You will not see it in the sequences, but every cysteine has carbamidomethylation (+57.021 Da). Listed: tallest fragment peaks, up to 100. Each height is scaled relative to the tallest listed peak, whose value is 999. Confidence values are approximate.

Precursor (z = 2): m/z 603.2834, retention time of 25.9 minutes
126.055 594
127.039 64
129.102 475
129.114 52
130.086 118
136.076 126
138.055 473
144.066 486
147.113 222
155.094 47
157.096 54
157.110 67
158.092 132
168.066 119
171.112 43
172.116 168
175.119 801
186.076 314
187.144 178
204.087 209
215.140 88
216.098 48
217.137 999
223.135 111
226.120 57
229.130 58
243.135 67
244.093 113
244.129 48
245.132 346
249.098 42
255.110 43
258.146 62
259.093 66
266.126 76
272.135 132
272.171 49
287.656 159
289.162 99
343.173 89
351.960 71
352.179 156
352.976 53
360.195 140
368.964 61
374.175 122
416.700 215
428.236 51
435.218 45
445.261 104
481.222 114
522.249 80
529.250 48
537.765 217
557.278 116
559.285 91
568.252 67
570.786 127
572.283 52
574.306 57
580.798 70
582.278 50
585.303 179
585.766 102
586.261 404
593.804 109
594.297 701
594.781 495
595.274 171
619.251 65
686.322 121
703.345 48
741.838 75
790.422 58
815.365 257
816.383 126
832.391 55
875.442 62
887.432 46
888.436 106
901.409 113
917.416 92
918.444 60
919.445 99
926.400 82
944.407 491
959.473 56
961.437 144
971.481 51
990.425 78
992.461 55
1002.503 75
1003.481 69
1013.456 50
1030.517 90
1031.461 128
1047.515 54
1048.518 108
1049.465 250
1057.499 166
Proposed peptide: MLEEEERNR [0.99]
Chemical formula: C47H80N16O19S | Calculated mass: 1204.5506 Da | Bonds covered: 8 of 8 | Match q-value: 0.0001 | Order not fixed by the main ion series: none
Assignments: imm R at 129.11, y1-H2O+ at 157.11, y1-NH3+ at 158.09, y1+ at 175.12, a2+ at 217.14, b2+ at 245.13, y2-NH3+ at 272.14, y4++ at 287.66, y2+ at 289.16, y5-H2O++ at 343.17, y5++ at 352.18, b3+ at 374.18, y6++ at 416.70, y3-NH3+ at 428.24, y3+ at 445.26, y7++ at 481.22, y8-NH3++ at 529.25, y8++ at 537.77, y4-NH3+ at 557.28, y4+ at 574.31, y5-NH3+ at 686.32, y5+ at 703.35, y6-NH3+ at 815.37, y6+ at 832.39, b7+ at 917.42, y7-NH3+ at 944.41, y7+ at 961.44, b8+ at 1031.46, y8-NH3+ at 1057.50

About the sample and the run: Sample from Bombyx mori. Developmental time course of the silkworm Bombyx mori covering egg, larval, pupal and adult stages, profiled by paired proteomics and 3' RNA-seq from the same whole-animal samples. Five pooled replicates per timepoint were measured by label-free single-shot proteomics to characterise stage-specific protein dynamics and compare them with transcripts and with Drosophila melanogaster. The sample: material: whole animal; time: pupa, day 3 post-pupation; stage: pupa. The protease used was trypsin. The spectra come from Orbitrap Exploris 480, and fragmentation was by HCD.